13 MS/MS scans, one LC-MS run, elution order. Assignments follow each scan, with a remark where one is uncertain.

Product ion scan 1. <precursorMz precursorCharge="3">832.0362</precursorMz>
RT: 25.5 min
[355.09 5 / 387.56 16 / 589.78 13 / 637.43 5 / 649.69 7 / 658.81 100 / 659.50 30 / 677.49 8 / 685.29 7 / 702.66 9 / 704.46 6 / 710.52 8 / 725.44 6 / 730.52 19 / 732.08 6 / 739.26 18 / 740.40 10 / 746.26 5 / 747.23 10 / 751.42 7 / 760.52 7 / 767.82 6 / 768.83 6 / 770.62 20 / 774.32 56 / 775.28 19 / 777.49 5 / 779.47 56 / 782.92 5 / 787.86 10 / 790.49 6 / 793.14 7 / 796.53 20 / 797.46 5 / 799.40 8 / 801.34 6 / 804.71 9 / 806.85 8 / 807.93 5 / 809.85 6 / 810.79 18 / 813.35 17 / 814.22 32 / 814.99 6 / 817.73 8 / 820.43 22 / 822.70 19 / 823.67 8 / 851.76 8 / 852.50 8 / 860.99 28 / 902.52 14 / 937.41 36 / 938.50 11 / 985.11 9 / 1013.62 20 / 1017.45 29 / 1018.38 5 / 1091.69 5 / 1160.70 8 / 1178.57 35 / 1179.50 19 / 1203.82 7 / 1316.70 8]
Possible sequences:
* EDKTSVNENWLFHDDC[Carbamidomethyl]TVER [90%]
Molecular formula: C105H156N30O39S | Calculated mass: 2493.0867 Da | Precursor error: +0.0 ppm | Intensity explained: 45% | Backbone bonds with an ion: 5 of 19 | From protein: Reelin (Reln, Q60841) | Species: Mus musculus
Matched peaks: y(9)^2 at 589.78 | y(10)-18^2 at 637.43 | b(11)^2 at 658.81 | y(11)-18^2 at 730.52 | y(11)^2 at 739.26 | b(7) at 774.32 | b(7) 13C at 775.28 | y(6) at 779.47 | y(12)^2 at 796.53 | y(13)^2 at 860.99 | b(9) at 1017.45 | b(9) 13C at 1018.38 | y(9) at 1178.57 | y(9) 13C at 1179.50 | b(11) at 1316.70

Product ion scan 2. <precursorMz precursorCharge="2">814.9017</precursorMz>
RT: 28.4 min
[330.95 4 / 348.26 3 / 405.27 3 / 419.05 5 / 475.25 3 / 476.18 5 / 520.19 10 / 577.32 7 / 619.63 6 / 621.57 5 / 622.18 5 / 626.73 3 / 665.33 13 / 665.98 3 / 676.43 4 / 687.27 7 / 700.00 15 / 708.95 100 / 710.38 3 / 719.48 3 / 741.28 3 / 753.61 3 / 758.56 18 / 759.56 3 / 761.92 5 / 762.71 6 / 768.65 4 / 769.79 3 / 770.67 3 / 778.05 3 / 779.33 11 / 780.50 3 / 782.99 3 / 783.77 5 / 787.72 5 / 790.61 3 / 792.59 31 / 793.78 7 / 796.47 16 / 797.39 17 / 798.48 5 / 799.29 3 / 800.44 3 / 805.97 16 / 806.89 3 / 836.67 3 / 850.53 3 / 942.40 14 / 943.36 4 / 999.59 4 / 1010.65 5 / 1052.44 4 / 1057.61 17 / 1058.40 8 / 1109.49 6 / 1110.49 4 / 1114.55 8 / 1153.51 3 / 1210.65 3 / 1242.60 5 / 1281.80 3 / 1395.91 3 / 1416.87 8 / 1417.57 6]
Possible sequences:
* IVSSK[Carbamidomethyl]DYC[Carbamidomethyl]VTANSK [55%]
* IVSSKD[Carbamidomethyl]YC[Carbamidomethyl]VTANSK [20%]
The site of the modification is ambiguous.
Matched peaks (best match): y(3) at 348.26 | y(4) at 419.05 | y(5) at 520.19 | y(11)^2 at 665.33 | b(6) at 687.27 | y(12)-18^2 at 700.00 | y(12)^2 at 708.95 | y(13)^2 at 758.56 | y(7) at 779.33 | y(7) 13C at 780.50 | precursor-18^2 at 805.97 | b(7) at 850.53 | y(8) at 942.40 | y(8) 13C at 943.36 | y(9) at 1057.61 | b(9) at 1109.49 | b(9) 13C at 1110.49 | b(10) at 1210.65 | y(10) at 1242.60 | y(12) at 1416.87

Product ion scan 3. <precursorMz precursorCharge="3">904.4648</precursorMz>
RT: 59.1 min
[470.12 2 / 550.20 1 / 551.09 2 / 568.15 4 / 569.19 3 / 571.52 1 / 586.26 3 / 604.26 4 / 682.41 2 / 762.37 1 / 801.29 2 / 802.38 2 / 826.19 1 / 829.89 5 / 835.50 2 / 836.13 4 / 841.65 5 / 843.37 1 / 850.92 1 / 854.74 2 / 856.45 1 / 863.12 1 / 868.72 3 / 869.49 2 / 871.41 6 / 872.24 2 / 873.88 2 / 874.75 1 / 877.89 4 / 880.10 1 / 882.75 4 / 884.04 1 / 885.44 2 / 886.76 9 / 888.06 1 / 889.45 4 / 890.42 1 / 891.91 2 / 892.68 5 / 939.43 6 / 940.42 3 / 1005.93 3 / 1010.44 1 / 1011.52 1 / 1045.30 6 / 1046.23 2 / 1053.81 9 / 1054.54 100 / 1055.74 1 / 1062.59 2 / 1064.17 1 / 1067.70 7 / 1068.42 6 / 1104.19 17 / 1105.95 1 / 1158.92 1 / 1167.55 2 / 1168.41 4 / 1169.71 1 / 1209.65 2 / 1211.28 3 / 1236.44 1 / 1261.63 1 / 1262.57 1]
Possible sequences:
* TSTSQVPSQGTLNLKGTAPC[Carbamidomethyl]PPDVVR picked at isotope +1 [50%]
* TSTSQVPSQ[Deamidated]GTLNLKGTAPC[Carbamidomethyl]PPDVVR [30%]
* TSTSQVPSQGTLN[Deamidated]LKGTAPC[Carbamidomethyl]PPDVVR [5%]
From protein: Nascent polypeptide-associated complex subunit alpha, muscle-specific form (Naca, P70670) | Species: Mus musculus
Matched peaks (best match): b(6)-18 at 586.26 | b(6) at 604.26 | y(6) at 682.41 | b(18)^2 at 886.76 | y(8) at 939.43 | y(8) 13C at 940.42 | y(20)^2 at 1053.81 | y(11) at 1168.41 | y(23)^2 at 1211.28

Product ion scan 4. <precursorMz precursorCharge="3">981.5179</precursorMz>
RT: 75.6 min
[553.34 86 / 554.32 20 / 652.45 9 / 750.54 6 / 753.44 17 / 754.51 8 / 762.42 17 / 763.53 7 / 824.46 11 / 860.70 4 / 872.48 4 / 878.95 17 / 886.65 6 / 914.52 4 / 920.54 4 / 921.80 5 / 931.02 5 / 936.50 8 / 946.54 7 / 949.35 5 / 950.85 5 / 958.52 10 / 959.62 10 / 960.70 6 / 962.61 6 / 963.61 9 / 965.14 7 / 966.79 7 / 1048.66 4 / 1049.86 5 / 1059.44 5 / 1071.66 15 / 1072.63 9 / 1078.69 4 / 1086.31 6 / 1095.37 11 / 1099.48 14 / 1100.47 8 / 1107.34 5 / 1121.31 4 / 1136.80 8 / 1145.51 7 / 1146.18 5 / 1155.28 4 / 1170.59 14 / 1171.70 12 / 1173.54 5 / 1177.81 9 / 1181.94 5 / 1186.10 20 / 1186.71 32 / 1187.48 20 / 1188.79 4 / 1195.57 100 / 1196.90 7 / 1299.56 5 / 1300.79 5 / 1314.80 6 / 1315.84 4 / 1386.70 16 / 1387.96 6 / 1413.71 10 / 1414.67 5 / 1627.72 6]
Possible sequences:
* VTLEYRPVIDKTLN[Deamidated]EADC[Carbamidomethyl]ATVPPAIR [60%]
* VTLEYRPVIDKTLNEADC[Carbamidomethyl]ATVPPAIR picked at isotope +1 [25%]
A deamidated peptide is hard to tell from a heavier isotope of the unmodified one.
From protein: Succinate dehydrogenase [ubiquinone] flavoprotein subunit, mitochondrial (Sdha, Q8K2B3) | Species: Mus musculus
Matched peaks (best match): y(5) at 553.34 | y(5) 13C at 554.32 | y(6) at 652.45 | y(7) at 753.44 | y(7) 13C at 754.51 | b(6) at 762.42 | b(6) 13C at 763.53 | y(8) at 824.46 | y(16)^2 at 878.95 | y(17)^2 at 936.50 | b(8) at 958.52 | b(9) at 1071.66 | b(9) 13C at 1072.63 | b(19)^2 at 1095.37 | y(10) at 1099.48 | y(10) 13C at 1100.47 | b(20)^2 at 1146.18 | y(11) at 1170.59 | y(11) 13C at 1171.70 | b(10) at 1186.71 | b(21)^2 at 1195.57 | y(12) at 1299.56 | b(11) at 1314.80 | b(11) 13C at 1315.84 | y(25)-17^2 or y(25)-18^2 at 1413.71

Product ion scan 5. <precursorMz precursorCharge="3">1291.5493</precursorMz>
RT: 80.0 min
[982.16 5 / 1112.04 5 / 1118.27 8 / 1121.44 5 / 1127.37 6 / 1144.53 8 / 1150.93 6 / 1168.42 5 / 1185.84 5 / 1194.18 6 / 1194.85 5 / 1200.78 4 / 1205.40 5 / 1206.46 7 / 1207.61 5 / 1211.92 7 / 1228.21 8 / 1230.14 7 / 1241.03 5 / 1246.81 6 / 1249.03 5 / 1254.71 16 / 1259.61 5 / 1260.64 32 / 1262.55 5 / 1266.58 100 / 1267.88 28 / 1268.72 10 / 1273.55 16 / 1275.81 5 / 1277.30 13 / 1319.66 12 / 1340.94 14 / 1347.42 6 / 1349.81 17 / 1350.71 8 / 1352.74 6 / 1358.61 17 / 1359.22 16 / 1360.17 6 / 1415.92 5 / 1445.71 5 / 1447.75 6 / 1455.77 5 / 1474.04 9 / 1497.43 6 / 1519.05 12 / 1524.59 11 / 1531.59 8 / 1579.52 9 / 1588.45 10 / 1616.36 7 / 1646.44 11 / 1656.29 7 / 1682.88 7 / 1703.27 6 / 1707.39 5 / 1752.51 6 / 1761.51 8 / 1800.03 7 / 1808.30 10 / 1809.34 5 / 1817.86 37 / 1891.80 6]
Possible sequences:
* GFGSFRFPSGNQGGAGPSQ[Deamidated]GSGGGTGGSVYTEDNDDDLYG [20%]
* GFGSFRFPSGNQ[Deamidated]GGAGPSQGSGGGTGGSVYTEDNDDDLYG [15%]
* GFGSFRFPSGNQGGAGPSQGSGGGTGGSVYTEDNDDDLYG picked at isotope +1 [10%]
* GFGSFRFPSGNQGGAGPSQGSGGGTGGSVYTEDN[Deamidated]DDDLYG [10%]
Matched peaks (best match): b(28)^2 at 1228.21 | a(12) at 1254.71 | y(11) at 1319.66 | b(30)^2 at 1359.22 | b(32)^2 at 1474.04 | b(16) at 1524.59 | b(34)^2 at 1588.45 | b(35)^2 at 1646.44 | b(38)^2 at 1817.86 | y(19) at 1891.80

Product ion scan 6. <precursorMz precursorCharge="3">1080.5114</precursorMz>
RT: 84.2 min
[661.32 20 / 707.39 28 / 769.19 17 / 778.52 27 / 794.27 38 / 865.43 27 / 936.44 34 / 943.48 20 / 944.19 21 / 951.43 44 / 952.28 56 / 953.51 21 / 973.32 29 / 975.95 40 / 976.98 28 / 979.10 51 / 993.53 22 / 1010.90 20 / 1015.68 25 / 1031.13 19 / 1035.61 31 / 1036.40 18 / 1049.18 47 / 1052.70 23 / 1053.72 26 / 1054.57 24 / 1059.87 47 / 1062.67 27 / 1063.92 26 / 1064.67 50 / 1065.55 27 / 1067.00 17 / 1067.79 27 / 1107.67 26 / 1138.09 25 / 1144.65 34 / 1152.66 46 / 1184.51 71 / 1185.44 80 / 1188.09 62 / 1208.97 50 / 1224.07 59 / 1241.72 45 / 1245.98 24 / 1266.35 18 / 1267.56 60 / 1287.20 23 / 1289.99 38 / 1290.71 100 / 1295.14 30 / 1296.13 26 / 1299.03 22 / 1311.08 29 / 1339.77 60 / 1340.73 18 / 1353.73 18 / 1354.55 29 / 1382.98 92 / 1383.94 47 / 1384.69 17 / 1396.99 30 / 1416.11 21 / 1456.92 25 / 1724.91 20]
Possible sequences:
* FC[Carbamidomethyl]Q[Deamidated]EFQHYPAMGGVAPQALAVAASGPGSSFR [25%]
* FC[Carbamidomethyl]QEFQ[Deamidated]HYPAMGGVAPQALAVAASGPGSSFR [25%]
* FC[Carbamidomethyl]QEFQHYPAMGGVAPQ[Deamidated]ALAVAASGPGSSFR [15%]
* FC[Carbamidomethyl]QEFQHYPAMGGVAPQALAVAASGPGSSFR picked at isotope +1 [15%]
Matched peaks (best match): y(7) at 707.39 | y(8) or y(17)^2 at 794.27 | y(9) at 865.43 | y(10) at 936.44 | b(18)^2 at 1010.90 | y(11) at 1035.61 | b(19)^2 at 1067.79 | b(21)^2 at 1152.66 | b(22)^2 at 1188.09 | b(23)^2 at 1224.07 | b(24)^2 at 1267.56 | y(14) at 1290.71 | b(28)^2 at 1416.11 | b(15) or y(19)-18 at 1724.91

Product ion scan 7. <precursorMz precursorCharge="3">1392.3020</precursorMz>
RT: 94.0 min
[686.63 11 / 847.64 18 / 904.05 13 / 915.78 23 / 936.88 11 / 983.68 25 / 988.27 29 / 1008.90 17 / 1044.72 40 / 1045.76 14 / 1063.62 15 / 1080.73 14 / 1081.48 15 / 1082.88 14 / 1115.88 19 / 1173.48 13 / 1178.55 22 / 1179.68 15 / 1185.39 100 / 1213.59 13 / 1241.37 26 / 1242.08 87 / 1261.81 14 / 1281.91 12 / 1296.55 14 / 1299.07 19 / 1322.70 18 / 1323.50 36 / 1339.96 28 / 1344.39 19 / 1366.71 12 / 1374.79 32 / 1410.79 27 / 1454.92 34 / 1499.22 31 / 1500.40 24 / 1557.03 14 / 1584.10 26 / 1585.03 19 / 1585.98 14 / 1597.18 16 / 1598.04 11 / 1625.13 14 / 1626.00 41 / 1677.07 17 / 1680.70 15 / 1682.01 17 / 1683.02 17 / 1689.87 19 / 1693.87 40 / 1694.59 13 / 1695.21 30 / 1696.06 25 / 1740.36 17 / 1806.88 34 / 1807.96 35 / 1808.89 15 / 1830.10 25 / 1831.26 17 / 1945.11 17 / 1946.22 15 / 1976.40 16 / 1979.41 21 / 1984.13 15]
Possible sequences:
* AHC[Carbamidomethyl]LSEVEHDTMPADLPAIAADFVEDQ[Deamidated]EVC[Carbamidomethyl]KNYAEAK [15%]
* AHC[Carbamidomethyl]LSEVEHDTMPADLPAIAADFVEDQEVC[Carbamidomethyl]KN[Deamidated]YAEAK [15%]
The site of the modification is ambiguous.
Matched peaks (best match): b(15)^2 at 847.64 | b(16)^2 at 904.05 | y(8) at 983.68 | b(18)^2 at 988.27 | y(18)^2 or b(19)^2 at 1044.72 | b(9) at 1063.62 | y(9) at 1082.88 | b(21)^2 at 1115.88 | b(22)^2 at 1173.48 | b(10) at 1178.55 | b(10) 13C at 1179.68 | y(21)^2 at 1185.39 | y(22)^2 at 1242.08 | b(24)^2 at 1296.55 | y(23)^2 at 1299.07 | y(11)-18 at 1322.70 | b(12) at 1410.79 | y(27)^2 at 1499.22 | y(28)^2 at 1557.03 | b(29)^2 at 1597.18 | b(30)^2 at 1677.07 | y(30)^2 at 1689.87 | b(15) at 1693.87 | b(16) at 1806.88 | b(16) 13C at 1807.96 | b(35)^2 at 1979.41 | y(35)^2 at 1984.13

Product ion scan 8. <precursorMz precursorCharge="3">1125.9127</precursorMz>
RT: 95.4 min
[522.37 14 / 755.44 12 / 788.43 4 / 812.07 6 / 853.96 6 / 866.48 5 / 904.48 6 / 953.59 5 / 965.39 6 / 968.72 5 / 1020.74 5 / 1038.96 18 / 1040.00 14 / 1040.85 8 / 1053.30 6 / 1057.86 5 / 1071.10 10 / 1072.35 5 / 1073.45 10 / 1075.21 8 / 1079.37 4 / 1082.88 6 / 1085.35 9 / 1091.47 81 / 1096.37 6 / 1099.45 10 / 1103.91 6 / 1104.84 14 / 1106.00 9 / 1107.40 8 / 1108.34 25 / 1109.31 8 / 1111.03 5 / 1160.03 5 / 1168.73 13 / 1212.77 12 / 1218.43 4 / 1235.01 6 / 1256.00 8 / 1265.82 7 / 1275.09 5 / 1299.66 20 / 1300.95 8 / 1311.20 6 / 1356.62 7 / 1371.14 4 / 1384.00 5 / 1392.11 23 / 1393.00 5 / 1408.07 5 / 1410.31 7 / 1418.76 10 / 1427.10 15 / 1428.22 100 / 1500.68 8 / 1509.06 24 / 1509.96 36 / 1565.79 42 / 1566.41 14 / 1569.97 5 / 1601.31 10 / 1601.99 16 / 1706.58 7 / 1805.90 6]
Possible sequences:
* AALSAGK[Carboxymethyl]VPPETIDSVIVGNVMQSSSDAAYLAR [30%]
Matched peaks: y(4) at 522.37 | y(8) at 866.48 | y(9) at 953.59 | b(21)^2 at 1038.96 | b(22)^2 at 1104.84 | y(11) or b(23)^2 at 1168.73 | b(25)^2 at 1256.00 | a(13) at 1265.82 | y(12) at 1299.66 | b(27)^2 at 1356.62 | b(28)^2 at 1392.11 | b(29)-18^2 at 1418.76 | b(31)^2 at 1565.79 | y(15) at 1569.97 | b(32)^2 at 1601.31

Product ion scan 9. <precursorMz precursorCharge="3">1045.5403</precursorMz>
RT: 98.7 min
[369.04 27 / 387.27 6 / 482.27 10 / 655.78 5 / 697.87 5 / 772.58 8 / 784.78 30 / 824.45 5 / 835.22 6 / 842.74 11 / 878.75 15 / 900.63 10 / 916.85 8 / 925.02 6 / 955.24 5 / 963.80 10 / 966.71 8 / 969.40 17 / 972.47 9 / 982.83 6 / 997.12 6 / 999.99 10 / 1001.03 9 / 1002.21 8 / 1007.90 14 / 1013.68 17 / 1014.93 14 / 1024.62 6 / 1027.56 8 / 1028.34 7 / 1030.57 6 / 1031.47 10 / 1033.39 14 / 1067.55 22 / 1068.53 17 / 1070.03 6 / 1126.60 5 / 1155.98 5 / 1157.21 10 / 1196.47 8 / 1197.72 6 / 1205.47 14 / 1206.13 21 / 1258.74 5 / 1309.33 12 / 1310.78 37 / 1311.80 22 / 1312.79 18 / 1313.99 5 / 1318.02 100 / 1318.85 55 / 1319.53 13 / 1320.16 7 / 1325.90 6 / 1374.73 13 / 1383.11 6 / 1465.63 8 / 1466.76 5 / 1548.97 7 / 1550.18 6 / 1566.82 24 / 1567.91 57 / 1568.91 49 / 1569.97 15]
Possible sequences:
* [Carbamyl]-ADASIPKPGEEKEATPC[Carbamidomethyl]PSILQLEELLR [30%]
Matched peaks: y(6) at 772.58 | b(15)^2 or y(13)^2 at 784.78 | y(14)^2 at 835.22 | y(7) at 900.63 | y(24)^3 at 916.85 | y(26)^3 at 969.40 | y(27)^3 at 1007.90 | y(8) at 1013.68 | y(9) at 1126.60 | y(21)^2 at 1205.47 | y(11) at 1310.78 | y(11) 13C at 1311.80 | y(23)^2 at 1318.02 | y(24)^2 at 1374.73 | y(13) at 1567.91 | y(13) 13C at 1568.91

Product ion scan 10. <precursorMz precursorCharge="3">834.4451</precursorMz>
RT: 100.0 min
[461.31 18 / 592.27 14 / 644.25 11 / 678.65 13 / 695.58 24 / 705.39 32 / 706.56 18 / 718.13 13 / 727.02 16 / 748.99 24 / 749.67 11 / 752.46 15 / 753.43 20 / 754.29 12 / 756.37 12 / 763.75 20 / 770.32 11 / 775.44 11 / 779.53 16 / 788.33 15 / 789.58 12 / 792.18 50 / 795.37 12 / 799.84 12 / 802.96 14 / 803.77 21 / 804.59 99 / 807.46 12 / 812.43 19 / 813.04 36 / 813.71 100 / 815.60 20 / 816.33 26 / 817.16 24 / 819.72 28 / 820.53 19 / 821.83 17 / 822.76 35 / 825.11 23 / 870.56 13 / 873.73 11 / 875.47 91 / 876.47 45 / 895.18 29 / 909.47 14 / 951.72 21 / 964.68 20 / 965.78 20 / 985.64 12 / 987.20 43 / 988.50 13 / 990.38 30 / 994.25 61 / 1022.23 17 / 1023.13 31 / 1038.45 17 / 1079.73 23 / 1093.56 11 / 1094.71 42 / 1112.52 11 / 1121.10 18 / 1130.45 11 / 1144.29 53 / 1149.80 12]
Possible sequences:
* ELTGLGNALKNPFGNVGLLMGEAGK picked at isotope +1 [55%]
* ELTGLGNALKN[Deamidated]PFGNVGLLMGEAGK [10%]
* ELTGLGNALKNPFGN[Deamidated]VGLLMGEAGK [10%]
* ELTGLGN[Deamidated]ALKNPFGNVGLLMGEAGK [5%]
From protein: Very long-chain specific acyl-CoA dehydrogenase, mitochondrial (Acadvl, P50544) | Species: Mus musculus
Matched peaks (best match): y(5) at 461.31 | y(6) at 592.27 | b(13)^2 at 678.65 | y(14)^2 at 695.58 | y(7) at 705.39 | y(7) 13C at 706.56 | y(15)^2 at 752.46 | b(8) at 756.37 | b(16)-18^2 at 804.59 | b(16)^2 at 813.71 | y(9) at 875.47 | y(9) 13C at 876.47 | y(19)^2 at 965.78 | y(20)^2 at 994.25 | b(11)-18 at 1093.56

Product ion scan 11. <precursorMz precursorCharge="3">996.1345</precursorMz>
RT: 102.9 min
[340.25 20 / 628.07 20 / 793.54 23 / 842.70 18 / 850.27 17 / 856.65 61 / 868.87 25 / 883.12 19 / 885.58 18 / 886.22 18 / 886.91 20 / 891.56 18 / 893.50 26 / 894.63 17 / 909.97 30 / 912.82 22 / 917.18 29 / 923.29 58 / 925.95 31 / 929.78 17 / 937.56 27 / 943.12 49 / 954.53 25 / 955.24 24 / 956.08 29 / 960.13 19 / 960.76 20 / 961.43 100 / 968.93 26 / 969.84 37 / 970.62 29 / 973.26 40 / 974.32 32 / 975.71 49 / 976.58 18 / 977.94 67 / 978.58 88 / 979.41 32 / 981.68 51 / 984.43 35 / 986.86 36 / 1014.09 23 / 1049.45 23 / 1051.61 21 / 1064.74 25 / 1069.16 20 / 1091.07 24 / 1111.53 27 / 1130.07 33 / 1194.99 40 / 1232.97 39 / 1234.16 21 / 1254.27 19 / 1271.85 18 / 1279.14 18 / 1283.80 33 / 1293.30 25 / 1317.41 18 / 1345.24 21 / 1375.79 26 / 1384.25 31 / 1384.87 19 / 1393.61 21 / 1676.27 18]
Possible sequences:
* SNPELTTLFESIQKDTASGPSTDSMELS picked at isotope +1 [50%]
Matched peaks: b(8) at 856.65 | b(18)-18^2 at 973.26 | b(24)^2 at 1254.27 | b(26)^2 at 1384.25

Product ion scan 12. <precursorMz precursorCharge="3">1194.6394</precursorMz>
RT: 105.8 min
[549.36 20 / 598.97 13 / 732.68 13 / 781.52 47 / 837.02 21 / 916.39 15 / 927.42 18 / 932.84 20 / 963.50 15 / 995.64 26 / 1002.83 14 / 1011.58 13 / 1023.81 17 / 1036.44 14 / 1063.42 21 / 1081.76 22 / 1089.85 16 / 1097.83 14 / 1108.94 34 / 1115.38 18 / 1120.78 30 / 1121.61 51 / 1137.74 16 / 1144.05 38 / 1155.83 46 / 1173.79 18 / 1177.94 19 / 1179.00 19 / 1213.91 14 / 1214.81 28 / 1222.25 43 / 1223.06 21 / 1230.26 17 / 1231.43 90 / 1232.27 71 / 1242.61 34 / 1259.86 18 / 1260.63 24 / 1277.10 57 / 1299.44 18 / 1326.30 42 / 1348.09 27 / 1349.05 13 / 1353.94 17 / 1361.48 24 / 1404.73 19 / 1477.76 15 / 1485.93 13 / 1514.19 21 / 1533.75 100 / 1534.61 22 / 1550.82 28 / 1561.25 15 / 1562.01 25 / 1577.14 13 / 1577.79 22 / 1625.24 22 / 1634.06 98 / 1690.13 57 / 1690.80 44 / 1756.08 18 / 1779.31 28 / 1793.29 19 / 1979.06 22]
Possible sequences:
* LIASVADDEAAVPNN[Deamidated]KITVVGVGQVGMAC[Carbamidomethyl]AISILGK [55%]
* LIASVADDEAAVPN[Deamidated]NKITVVGVGQVGMAC[Carbamidomethyl]AISILGK [30%]
The site of the modification is ambiguous.
From protein: L-lactate dehydrogenase B chain (Ldhb, P16125) | Species: Mus musculus
Matched peaks (best match): y(9) at 932.84 | b(20)-18^2 at 1002.83 | b(20)^2 at 1011.58 | b(22)^2 at 1089.85 | y(22)^2 at 1108.94 | y(11) at 1120.78 | b(12)-18 at 1137.74 | b(12) at 1155.83 | b(26)^2 at 1260.63 | y(26)^2 at 1299.44 | y(13) at 1348.09 | y(13) 13C at 1349.05 | b(28)^2 at 1361.48 | y(14) at 1404.73 | y(15)-18 at 1485.93 | b(31)^2 at 1533.75 | y(16) at 1561.25 | b(32)^2 at 1577.14 | b(34)^2 at 1690.13

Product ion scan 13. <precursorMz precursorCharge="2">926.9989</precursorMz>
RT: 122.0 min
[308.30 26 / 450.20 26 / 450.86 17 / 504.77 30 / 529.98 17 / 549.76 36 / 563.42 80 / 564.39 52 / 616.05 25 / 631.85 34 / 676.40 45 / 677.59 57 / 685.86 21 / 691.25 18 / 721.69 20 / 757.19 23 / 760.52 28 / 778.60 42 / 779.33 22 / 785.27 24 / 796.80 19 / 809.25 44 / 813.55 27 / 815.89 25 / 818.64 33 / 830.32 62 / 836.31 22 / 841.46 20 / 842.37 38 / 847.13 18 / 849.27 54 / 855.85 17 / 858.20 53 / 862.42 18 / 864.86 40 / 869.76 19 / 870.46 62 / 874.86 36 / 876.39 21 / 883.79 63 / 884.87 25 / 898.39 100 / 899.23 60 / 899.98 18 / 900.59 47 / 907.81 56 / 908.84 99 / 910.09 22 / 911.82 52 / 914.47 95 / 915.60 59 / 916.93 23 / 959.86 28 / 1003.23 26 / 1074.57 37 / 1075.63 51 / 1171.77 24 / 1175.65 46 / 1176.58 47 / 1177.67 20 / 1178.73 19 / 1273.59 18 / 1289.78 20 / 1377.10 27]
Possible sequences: unassigned

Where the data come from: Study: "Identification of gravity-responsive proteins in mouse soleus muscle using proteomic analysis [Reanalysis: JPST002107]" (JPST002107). The specimen is from Mus musculus. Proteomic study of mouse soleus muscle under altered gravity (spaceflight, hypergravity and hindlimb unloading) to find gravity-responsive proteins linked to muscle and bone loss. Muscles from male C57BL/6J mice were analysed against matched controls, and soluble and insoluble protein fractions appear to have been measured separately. Soleus muscle proteins, apparently split into soluble and insoluble fractions, tryptic digestion, LC-MS/MS data-dependent acquisition on LTQ Orbitrap Elite; Mascot search against UniProt, 1% FDR; label-free quantification in Progenesis. The enzyme used for digestion was trypsin. Mass spectrometer: LTQ Orbitrap Elite. Fragmentation method: CID. Fragments were measured at unit resolution, so match them within 0.5 m/z.